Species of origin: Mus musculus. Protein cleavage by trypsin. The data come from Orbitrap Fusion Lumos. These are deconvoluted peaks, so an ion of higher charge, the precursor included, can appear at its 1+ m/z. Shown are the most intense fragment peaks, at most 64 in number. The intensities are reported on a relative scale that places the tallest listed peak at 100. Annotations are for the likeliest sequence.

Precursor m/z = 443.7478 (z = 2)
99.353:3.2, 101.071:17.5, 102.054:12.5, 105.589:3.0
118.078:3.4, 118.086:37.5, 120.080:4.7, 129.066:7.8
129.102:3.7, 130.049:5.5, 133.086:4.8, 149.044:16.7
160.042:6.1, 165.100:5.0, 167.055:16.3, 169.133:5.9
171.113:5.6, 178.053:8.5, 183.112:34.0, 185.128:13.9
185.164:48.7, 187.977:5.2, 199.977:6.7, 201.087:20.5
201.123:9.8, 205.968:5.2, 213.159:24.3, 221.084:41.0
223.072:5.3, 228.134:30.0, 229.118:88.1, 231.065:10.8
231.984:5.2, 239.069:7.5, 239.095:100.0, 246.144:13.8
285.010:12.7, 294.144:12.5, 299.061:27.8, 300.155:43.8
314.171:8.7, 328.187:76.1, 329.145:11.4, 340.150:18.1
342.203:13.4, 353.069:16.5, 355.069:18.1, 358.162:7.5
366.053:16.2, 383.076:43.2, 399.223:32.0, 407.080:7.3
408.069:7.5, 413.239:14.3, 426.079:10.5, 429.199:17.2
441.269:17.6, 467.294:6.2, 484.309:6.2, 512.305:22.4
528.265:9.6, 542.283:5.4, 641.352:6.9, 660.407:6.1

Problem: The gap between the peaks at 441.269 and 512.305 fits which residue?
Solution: A gap of 71.036 fits alanine (A), residue mass 71.037.

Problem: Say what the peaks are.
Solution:
118.086,y1
246.144,y2
213.159,b2
328.187,b3
441.269,b4
512.305,b5
641.352,b6
228.134,y2-H2O
229.118,y2-NH3
358.162,y3-NH3
429.199,y4-NH3
542.283,y5-NH3
185.164,a2
484.309,a5
300.155,int. DLA
314.171,int. LAE
329.145,int. AEQ
342.203,int. LDL
413.239,int. LDLA
101.071,Imm-Q
102.054,Imm-E

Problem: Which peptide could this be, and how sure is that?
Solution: VLDLAEQV (0.99)

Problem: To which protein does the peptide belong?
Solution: Splicing factor 45 (Rbm17, Q8JZX4), residues 398 to 405.

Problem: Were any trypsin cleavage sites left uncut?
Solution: No.

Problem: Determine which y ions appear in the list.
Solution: y1 and y2.